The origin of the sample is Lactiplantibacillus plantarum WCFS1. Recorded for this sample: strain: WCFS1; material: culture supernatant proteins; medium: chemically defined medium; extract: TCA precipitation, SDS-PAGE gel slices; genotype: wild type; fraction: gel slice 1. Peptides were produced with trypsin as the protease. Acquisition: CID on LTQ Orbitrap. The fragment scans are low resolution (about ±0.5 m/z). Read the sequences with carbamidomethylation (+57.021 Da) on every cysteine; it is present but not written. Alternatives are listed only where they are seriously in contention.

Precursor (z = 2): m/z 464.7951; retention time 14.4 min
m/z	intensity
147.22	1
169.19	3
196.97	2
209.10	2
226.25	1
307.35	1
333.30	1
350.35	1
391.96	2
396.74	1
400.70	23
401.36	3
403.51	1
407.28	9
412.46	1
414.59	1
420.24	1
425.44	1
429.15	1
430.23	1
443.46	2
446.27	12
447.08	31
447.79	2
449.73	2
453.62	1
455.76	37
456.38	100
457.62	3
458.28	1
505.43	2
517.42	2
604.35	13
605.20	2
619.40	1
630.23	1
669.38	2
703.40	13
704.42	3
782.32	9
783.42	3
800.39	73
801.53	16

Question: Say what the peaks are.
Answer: {"400.70": "y8 2+", "455.76": "prec-H2O 2+", "604.35": "y6", "605.20": "y6 isotope", "703.40": "y7", "704.42": "y7 isotope", "782.32": "b8", "800.39": "y8", "801.53": "y8 isotope"}

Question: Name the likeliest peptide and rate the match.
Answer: KPVSSLGIK, probability 0.99

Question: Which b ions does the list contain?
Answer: b8.

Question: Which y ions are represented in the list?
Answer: y6, y7 and y8.

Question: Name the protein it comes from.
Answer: Oligopeptide ABC transporter, substrate binding protein (oppA, F9UN51), residues 149 to 157.